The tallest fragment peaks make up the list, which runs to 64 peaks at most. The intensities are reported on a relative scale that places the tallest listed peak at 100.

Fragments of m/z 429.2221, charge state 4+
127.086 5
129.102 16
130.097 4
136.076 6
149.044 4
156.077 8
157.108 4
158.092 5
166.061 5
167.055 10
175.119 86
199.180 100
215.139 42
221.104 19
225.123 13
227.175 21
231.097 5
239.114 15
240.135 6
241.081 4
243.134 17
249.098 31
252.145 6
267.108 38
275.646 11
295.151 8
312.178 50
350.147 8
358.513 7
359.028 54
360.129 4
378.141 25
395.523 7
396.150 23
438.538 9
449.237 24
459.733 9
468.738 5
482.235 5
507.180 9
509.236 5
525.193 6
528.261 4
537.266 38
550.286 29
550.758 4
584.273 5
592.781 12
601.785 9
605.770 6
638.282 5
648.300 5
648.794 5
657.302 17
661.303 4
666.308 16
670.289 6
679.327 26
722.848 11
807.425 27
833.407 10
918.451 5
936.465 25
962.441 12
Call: not identified
Precursor neutral mass: 1712.859 Da

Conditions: Proteins were subjected to digestion with trypsin. Acquired with HCD fragmentation.